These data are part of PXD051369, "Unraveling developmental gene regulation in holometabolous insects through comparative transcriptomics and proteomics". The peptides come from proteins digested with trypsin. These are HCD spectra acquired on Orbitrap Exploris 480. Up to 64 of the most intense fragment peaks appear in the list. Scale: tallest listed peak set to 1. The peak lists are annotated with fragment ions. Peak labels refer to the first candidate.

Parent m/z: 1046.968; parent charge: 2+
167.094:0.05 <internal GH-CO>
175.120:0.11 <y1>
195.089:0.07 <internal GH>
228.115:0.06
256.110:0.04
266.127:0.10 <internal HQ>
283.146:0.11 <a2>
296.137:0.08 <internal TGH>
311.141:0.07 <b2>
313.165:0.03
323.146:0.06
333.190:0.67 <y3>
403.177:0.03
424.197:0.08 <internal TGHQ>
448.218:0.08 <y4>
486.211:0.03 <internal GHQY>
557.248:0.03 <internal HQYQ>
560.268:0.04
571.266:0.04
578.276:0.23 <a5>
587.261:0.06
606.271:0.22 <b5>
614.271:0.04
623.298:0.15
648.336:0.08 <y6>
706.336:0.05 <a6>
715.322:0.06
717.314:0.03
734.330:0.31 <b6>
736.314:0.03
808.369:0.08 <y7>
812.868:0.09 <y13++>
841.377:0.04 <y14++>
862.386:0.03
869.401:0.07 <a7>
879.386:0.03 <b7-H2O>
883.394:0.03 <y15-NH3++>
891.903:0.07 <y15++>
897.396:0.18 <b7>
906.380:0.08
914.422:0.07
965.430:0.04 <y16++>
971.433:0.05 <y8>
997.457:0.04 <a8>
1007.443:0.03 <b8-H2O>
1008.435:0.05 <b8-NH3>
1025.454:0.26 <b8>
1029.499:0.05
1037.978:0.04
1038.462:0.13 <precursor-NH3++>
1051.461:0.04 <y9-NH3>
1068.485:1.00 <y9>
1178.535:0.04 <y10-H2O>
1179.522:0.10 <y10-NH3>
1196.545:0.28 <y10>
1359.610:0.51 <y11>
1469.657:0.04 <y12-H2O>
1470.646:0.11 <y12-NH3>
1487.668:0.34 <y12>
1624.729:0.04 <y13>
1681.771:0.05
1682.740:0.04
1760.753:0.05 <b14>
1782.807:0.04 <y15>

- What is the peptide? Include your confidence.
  {"YFTGHQYQPYC(cam)SIDGTR": "99%"}

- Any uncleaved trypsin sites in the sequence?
  Zero.

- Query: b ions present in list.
  b2, b5, b6, b7, b8 and b14.

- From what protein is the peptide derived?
  Vitellogenin (VG, Q27309), residues 1441 to 1457 (not unique: other genes encoding it, 1).